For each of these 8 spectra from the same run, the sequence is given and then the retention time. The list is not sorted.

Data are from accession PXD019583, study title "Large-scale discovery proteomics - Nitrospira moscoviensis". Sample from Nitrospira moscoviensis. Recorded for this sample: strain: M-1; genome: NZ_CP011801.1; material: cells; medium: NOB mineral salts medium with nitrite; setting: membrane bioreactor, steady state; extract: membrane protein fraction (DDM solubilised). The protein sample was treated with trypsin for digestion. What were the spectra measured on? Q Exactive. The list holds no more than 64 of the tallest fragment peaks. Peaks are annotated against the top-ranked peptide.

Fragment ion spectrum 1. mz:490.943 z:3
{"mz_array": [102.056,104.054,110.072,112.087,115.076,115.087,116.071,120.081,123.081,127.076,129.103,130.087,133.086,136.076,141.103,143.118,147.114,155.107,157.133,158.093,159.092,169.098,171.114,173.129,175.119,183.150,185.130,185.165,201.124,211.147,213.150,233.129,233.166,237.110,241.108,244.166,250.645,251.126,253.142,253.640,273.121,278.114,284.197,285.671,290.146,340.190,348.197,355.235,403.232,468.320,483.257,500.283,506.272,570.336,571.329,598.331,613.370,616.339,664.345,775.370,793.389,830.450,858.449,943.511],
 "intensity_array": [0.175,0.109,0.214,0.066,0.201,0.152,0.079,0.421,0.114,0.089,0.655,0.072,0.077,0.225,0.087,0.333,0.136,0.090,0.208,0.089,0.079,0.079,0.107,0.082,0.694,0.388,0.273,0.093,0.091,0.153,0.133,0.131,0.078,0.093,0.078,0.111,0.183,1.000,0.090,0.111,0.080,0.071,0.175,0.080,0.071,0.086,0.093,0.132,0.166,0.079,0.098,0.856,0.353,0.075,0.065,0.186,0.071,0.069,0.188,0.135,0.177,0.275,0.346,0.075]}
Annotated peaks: 175.119 y1 +R; 290.146 y2 +D; 403.232 y3 +L; 500.283 y4 +P; 250.645 y4²⁺; 613.370 y5 +L; 598.331 b6; 348.197 b7²⁺ +P; 858.449 b8 +Y; 158.093 y1-NH3; 273.121 y2-NH3; 483.257 y4-NH3; 570.336 a6; 830.450 a8; 112.087 R-NH3 immonium; 136.076 Y immonium
Interpretation: GGDRVLPYLPLDR (confident)
tR = 26.3 min

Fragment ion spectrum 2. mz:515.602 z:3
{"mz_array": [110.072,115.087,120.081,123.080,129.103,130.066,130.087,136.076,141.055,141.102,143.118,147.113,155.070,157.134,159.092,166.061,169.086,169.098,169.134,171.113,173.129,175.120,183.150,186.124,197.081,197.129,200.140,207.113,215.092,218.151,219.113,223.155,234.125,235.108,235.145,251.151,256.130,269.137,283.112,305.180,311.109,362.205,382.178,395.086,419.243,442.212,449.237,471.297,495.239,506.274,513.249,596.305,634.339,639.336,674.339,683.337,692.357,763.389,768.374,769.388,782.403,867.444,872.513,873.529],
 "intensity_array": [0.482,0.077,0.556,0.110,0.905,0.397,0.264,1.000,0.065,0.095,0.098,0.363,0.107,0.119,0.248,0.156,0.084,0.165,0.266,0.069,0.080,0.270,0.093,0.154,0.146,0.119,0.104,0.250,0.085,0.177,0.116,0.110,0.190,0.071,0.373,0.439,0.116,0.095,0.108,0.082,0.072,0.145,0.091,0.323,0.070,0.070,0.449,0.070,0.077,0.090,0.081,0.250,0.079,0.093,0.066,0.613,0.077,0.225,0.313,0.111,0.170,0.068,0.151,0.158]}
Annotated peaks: 147.113 y1 +K; 218.151 y2 +A; 305.180 y3 +S; 362.205 y4 +G; 449.237 y5 +S; 596.305 y6 +F; 683.337 y7 +S; 782.403 y8 +V; 251.151 b2 +LH; 419.243 b4 +PA; 506.274 b5 +S; 692.357 b6 +W; 763.389 b7 +A; 129.103 y1-H2O; 130.087 y1-NH3; 200.140 y2-H2O; 674.339 b6-H2O; 223.155 a2; 256.130 int PAS; 442.212 int PASW; 513.249 int PASWA; 110.072 H immonium; 120.081 F immonium; 159.092 W immonium
Interpretation: LHPASWAVSFSGSAK (confident)
tR = 22.2 min

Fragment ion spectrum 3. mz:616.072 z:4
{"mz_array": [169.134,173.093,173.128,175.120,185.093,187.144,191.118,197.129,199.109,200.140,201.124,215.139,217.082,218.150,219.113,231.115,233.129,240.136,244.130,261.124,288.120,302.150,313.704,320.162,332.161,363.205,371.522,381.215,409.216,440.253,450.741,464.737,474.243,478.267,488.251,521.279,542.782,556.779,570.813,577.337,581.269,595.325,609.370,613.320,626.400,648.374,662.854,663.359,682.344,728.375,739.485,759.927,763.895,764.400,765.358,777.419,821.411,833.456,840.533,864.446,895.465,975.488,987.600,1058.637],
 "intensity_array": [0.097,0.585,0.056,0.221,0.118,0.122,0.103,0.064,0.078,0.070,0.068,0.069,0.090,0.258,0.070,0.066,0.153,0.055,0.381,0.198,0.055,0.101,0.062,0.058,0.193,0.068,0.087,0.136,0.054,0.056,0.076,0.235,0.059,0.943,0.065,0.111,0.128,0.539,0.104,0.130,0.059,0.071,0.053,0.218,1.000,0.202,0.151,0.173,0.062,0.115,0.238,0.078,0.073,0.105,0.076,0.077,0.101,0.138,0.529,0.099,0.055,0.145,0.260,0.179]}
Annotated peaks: 218.150 y2 +AK; 381.215 y3 +Y; 478.267 y4 +P; 577.337 y5 +V; 648.374 y6 +A; 777.419 y7 +E; 864.446 y8 +S; 185.093 b2 +PS; 765.358 b7; 975.488 b9 +PL; 488.251 b9²⁺; 556.779 b10²⁺ +H; 371.522 b10³⁺; 613.320 b11²⁺ +I; 409.216 b11³⁺; 662.854 b12²⁺ +V; 728.375 b13²⁺ +M; 763.895 b14²⁺ +A; 200.140 y2-H2O; 201.124 y2-NH3; 363.205 y3-H2O; 288.120 int ASE; 332.161 int PYA; 581.269 int PPDRD; 663.359 b12²⁺ 13C; 764.400 b14²⁺ 13C
Interpretation: PSPPDRDPLHIVMAASEAVPYAK (confident)
tR = 32.0 min

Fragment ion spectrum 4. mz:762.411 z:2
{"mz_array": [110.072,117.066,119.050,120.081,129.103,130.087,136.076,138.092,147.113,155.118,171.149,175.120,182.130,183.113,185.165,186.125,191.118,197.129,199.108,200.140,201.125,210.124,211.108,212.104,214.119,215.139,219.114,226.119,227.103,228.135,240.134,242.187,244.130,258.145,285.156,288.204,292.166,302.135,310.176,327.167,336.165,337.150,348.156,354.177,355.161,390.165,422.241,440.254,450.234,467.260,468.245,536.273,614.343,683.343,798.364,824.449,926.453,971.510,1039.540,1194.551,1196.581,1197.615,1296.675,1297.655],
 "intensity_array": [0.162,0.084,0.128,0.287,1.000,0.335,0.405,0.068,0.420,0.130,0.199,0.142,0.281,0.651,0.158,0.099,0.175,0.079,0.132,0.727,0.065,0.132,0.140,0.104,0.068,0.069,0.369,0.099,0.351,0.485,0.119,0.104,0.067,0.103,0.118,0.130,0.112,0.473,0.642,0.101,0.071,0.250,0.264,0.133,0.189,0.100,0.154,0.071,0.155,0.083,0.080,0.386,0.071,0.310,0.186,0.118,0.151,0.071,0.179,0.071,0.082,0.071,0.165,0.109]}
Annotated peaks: 147.113 y1 +K; 310.176 y2 +Y; 536.273 y4 +PE; 683.343 y5 +F; 798.364 y6 +D; 926.453 y7 +K; 1039.540 y8 +L; 1296.675 y11 +GSI; 228.135 b2 +QV; 285.156 b3 +G; 129.103 y1-H2O; 130.087 y1-NH3; 292.166 y2-H2O; 210.124 b2-H2O; 211.108 b2-NH3; 354.177 b4-H2O; 355.161 b4-NH3; 467.260 b5-H2O; 468.245 b5-NH3; 824.449 b8-NH3; 971.510 b9-NH3; 1197.615 b11-NH3; 200.140 a2; 183.113 int SI-H2O; 199.108 int PE-CO; 201.125 int SI; 227.103 int PE; 240.134 int GSI-H2O; 242.187 int LK; 244.130 int KD; 258.145 int GSI; 390.165 int PEY; 120.081 F immonium; 136.076 Y immonium
Interpretation: QVGSILKDFPEYK (confident)
tR = 25.6 min

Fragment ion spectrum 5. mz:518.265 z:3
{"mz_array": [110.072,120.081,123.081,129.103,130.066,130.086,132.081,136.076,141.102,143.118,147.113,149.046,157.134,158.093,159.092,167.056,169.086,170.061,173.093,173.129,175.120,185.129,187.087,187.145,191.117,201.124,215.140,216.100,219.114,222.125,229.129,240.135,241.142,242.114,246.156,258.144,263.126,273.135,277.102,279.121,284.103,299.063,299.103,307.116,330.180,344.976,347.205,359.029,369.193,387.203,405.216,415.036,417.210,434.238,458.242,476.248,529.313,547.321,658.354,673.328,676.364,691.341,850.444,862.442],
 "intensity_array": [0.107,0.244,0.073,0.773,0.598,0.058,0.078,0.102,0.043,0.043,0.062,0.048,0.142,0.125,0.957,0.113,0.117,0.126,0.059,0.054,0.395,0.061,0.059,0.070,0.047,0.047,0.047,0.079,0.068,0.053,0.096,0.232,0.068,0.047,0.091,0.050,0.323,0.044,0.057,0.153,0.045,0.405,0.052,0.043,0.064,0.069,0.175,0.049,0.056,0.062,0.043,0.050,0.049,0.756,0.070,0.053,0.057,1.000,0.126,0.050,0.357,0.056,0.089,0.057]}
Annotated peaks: 175.120 y1 +R; 246.156 y2 +A; 347.205 y3 +T; 434.238 y4 +S; 547.321 y5 +L; 676.364 y6 +E; 862.442 y7 +W; 258.144 b2 +EK; 405.216 b3 +F; 476.248 b4 +A; 691.341 b6 +TN; 158.093 y1-NH3; 229.129 y2-NH3; 330.180 y3-NH3; 417.210 y4-NH3; 529.313 y5-H2O; 658.354 y6-H2O; 240.135 b2-H2O; 387.203 b3-H2O; 458.242 b4-H2O; 673.328 b6-H2O; 173.093 int AT; 173.129 int LS-CO; 191.117 int FA-CO; 201.124 int LS; 216.100 int TN; 219.114 int FA; 120.081 F immonium; 159.092 W immonium
Interpretation: EKFATNWELSTAR (confident)
tR = 21.2 min

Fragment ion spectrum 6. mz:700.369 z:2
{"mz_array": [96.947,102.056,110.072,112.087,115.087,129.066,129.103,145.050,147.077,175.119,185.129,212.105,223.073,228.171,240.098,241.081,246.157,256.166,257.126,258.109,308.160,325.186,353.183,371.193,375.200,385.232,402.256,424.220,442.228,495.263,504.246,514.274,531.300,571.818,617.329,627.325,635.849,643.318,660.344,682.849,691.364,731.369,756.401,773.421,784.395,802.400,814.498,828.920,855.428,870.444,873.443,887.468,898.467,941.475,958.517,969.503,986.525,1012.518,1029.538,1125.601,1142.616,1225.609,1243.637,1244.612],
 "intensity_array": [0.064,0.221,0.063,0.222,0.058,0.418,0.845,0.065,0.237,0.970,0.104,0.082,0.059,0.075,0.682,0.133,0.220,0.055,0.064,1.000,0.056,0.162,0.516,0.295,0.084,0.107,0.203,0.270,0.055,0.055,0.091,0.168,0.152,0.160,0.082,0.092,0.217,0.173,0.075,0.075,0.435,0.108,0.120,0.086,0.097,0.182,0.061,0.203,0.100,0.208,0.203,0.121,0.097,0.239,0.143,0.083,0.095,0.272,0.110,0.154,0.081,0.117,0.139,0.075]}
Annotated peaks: 175.119 y1 +R; 402.256 y3 +AR; 531.300 y4 +E; 660.344 y5 +E; 773.421 y6 +L; 887.468 y7 +N; 958.517 y8 +A; 1029.538 y9 +A; 1142.616 y10 +L; 571.818 y10²⁺; 635.849 y11²⁺ +Q; 258.109 b2 +EQ; 371.193 b3 +L; 442.228 b4 +A; 1225.609 b11; 385.232 y3-NH3; 514.274 y4-NH3; 643.318 y5-NH3; 756.401 y6-NH3; 870.444 y7-NH3; 941.475 y8-NH3; 1012.518 y9-NH3; 1125.601 y10-NH3; 627.325 y11-NH3²⁺; 240.098 b2-H2O; 241.081 b2-NH3; 353.183 b3-H2O; 424.220 b4-H2O; 495.263 b5-H2O; 102.056 a1; 691.364 precursor-H2O²⁺; 185.129 int LA; 256.166 int LAA; 257.126 int AAN; 112.087 R-NH3 immonium
Interpretation: EQLAANLEEARR (confident)
tR = 15.0 min

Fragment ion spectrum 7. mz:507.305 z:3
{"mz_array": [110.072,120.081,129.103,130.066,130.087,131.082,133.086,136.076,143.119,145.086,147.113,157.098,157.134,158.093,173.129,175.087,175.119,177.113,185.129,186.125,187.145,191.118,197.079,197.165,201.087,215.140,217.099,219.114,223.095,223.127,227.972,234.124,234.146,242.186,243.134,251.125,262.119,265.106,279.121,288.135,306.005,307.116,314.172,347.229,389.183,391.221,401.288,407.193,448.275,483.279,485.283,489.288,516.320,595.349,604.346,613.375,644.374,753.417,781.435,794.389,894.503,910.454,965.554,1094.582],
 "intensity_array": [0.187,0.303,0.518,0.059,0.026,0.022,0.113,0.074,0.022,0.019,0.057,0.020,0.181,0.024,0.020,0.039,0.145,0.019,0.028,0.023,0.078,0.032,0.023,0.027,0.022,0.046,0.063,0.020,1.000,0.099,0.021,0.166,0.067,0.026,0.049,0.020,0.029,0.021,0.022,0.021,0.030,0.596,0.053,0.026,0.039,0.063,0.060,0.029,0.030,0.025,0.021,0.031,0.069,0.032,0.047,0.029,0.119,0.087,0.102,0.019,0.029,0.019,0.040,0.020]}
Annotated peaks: 175.119 y1 +R; 401.288 y3 +LL; 516.320 y4 +D; 644.374 y5 +Q; 781.435 y6 +H; 391.221 y6²⁺; 965.554 y8 +AI; 483.279 y8²⁺; 604.346 y10²⁺ +LE; 185.129 b2 +AL; 158.093 y1-NH3; 157.134 a2; 314.172 int LEA; 110.072 H immonium
Interpretation: ALKLEAIHQDLLR (confident)
tR = 22.0 min

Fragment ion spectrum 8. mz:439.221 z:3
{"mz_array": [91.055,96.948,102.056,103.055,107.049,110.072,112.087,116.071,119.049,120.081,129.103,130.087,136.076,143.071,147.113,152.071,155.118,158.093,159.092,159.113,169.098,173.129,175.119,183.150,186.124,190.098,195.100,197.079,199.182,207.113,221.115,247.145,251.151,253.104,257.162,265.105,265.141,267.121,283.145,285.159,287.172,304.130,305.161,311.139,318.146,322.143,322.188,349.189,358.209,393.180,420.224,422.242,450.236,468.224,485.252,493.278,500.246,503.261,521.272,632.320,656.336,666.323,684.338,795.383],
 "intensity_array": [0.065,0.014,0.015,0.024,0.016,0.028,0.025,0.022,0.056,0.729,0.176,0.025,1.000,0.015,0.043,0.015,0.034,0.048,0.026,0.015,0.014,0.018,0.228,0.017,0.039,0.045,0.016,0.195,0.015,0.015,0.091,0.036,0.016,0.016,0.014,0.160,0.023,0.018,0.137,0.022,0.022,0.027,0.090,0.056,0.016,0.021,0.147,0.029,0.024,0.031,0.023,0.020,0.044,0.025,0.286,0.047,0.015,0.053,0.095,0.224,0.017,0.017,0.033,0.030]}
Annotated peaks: 175.119 y1 +R; 322.188 y2 +F; 485.252 y3 +Y; 632.320 y4 +F; 795.383 y5 +Y; 186.124 b2 +KG; 287.172 b3 +T; 450.236 b4 +Y; 521.272 b5 +A; 684.338 b6 +Y; 158.093 y1-NH3; 305.161 y2-NH3; 468.224 y3-NH3; 169.098 b2-NH3; 503.261 b5-H2O; 666.323 b6-H2O; 422.242 a4; 493.278 a5; 283.145 int YF-CO; 304.130 int GTY-H2O; 311.139 int YF; 322.143 int GTY; 393.180 int GTYA; 112.087 R-NH3 immonium; 120.081 F immonium; 136.076 Y immonium
Interpretation: KGTYAYFYFR (confident)
tR = 23.7 min